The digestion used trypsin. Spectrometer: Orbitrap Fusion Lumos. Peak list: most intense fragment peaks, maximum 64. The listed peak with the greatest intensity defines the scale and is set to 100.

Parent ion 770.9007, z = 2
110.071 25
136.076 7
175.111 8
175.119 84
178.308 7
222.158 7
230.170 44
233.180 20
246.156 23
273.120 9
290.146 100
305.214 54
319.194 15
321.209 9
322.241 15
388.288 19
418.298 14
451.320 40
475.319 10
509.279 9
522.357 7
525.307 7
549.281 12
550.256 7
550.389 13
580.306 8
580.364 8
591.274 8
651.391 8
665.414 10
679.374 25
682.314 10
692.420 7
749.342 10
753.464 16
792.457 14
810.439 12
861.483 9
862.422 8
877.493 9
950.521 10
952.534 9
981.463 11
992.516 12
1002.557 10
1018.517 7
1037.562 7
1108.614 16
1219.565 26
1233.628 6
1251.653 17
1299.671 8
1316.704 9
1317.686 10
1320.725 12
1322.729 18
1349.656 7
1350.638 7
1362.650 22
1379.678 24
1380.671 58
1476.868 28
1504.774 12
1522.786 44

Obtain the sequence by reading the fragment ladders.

The precursor appears at m/z 770.9007 with charge 2+; its neutral mass is 1539.787 Da.

From the C-terminus, the y series, with water plus one proton (19.018) as its origin:
y1 175.119: +156.101 = R
y2 290.146: +115.027 = D
y 591.274: +301.128 = an open gap
y 749.342: +158.068 = a gap (could be A + S, or G + T, in either order)
y 862.422: +113.080 = L/I
y 1018.517: +156.095 = a gap (could be R, or G + V, in either order)
Going from the last y ion to the whole peptide (MH+): 522.28 = a gap (could be A + M(+15.99), or M + S, after taking off the terminal +304.21, in either order)

The b-ion series, read from the N-terminus, with a start of 1.007 (one proton):
b2 580.306: +579.299 = a gap (could be M(+15.99) + Q, after taking off the terminal +304.21, in either order)
b3 679.374: +99.068 = V
b4 792.457: +113.083 = L/I
b6 950.521: +158.064 = a gap (could be A + S, or G + T, in either order)
b7 1037.562: +87.041 = S
b9 1251.653: +214.091 = a gap (could be D + V, in either order)
Taking water and the last b ion from MH+ leaves 271.13 = a gap (could be D + R, in either order)

Joining the ladders at b 580.306 and y 1018.517: 57.02 = G

The steps fix [522.28]GVL[158.064]S[214.091]DR, where a mass stands for residues that they leave open. L stands for leucine or isoleucine, which have the same mass.

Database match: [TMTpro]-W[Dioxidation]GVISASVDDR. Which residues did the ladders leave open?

- [TMTpro]-W[Dioxidation]: calculated 522.276, observed 522.28
- SA: calculated 158.069, observed 158.064
- VD: calculated 214.095, observed 214.091
Its calculated mass is 1539.785 Da, and the precursor gives 1539.787.

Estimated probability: 0.90
Ion assignments: y1 at 175.119 | y2-NH3 at 273.120 | y2 at 290.146 | tag ion at 305.214 | b2 at 580.306 | y5 at 591.274 | b3 at 679.374 | y7 at 749.342 | b4 at 792.457 | b5-H2O at 861.483 | y8 at 862.422 | b6 at 950.521 | y10 at 1018.517 | b7 at 1037.562 | b9 at 1251.653